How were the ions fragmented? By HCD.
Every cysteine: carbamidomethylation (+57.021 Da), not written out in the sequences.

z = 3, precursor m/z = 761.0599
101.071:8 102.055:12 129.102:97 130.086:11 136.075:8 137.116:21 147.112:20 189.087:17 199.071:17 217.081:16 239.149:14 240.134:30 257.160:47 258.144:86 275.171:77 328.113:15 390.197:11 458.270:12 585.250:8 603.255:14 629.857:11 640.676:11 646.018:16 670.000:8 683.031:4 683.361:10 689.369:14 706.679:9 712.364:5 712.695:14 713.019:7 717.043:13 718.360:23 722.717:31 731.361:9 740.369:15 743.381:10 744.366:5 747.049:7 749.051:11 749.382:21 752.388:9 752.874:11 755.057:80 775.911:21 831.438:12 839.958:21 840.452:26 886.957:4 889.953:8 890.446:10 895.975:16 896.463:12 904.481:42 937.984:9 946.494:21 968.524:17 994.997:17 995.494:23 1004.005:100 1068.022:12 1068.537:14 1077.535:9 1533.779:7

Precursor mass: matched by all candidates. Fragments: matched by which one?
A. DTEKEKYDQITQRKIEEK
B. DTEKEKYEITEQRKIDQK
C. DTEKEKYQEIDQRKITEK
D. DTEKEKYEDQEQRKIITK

DTEKEKYEITEQRKIDQK, option B.

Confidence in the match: 99%
Interpreted peaks: 147.112 y1, 275.171 y2, 390.197 y3, 458.270 y7²⁺, 629.857 y10²⁺, 775.911 y12²⁺, 839.958 y13²⁺, 904.481 y14²⁺, 968.524 y15²⁺, 646.018 y15³⁺, 722.717 y17³⁺, 217.081 b2, 603.255 b5, 731.361 b6, 889.953 b14²⁺, 946.494 b15²⁺, 1004.005 b16²⁺, 1068.022 b17²⁺, 129.102 y1-H2O, 130.086 y1-NH3, 257.160 y2-H2O, 258.144 y2-NH3, 1533.779 y12-NH3, 831.438 y13-NH3²⁺, 895.975 y14-NH3²⁺, 199.071 b2-H2O, 328.113 b3-H2O, 585.250 b5-H2O, 937.984 b15-NH3²⁺, 994.997 b16-H2O²⁺, 995.494 b16-NH3²⁺, 189.087 a2, 755.057 parent-H2O³⁺, 101.071 imm Q, 102.055 imm E, 136.075 imm Y, 840.452 y13²⁺ iso1